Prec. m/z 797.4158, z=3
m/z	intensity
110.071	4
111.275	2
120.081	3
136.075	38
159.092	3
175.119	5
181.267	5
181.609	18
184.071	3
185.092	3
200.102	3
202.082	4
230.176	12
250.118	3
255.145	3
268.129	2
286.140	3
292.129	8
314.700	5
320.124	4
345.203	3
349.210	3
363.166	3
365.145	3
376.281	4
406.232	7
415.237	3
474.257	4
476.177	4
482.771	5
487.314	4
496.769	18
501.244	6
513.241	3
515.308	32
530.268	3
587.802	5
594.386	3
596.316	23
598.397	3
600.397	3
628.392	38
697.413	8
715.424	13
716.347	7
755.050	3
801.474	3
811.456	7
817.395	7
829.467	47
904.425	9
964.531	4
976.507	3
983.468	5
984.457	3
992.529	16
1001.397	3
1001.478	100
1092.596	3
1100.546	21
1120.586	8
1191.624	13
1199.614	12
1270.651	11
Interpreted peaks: 175.119 y1, 530.268 y5, 716.347 y6, 817.395 y7, 904.425 y8, 1001.478 y9, 501.244 y9 2+, 1100.546 y10, 1199.614 y11, 1270.651 y12, 345.203 b1, 515.308 b3, 628.392 b4, 715.424 b5, 829.467 b6, 992.529 b7, 1120.586 b8, 1191.624 b9, 255.145 y2-NH3, 200.102 y4-NH3 2+, 513.241 y5-NH3, 983.468 y9-H2O, 984.457 y9-NH3, 697.413 b5-H2O, 811.456 b6-H2O, 487.314 a3, 964.531 a7, 184.071 int. SN-H2O, 185.092 int. PS, 202.082 int. SN, 268.129 int. PST-H2O, 286.140 int. PST, 292.129 int. YQ, 363.166 int. YQA, 365.145 int. SNY, 136.075 imm. Y, 159.092 imm. W
Plausible peptides:
#1 [TMT6plex]-DGIISNYQAVVPSTWNSGPR (almost certain)
Modified residues: a TMT 6/10/11-plex tag on the N-terminus
Calculated mass: 2389.2229 Da
Precursor error: +1.1 ppm
Explained intensity: 75%
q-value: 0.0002
Protein: Hydrogenase-2 large chain (hybC, P0ACE1)
Taxon: Escherichia coli

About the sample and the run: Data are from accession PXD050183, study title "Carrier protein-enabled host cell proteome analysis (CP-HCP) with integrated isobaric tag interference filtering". Biological source: Escherichia coli. Conditions of this sample: strain: DH5-alpha; material: cell lysate digest; medium: LB broth. The digestion used trypsin. Mass spectrometer: Orbitrap Fusion. Fragmentation method: HCD.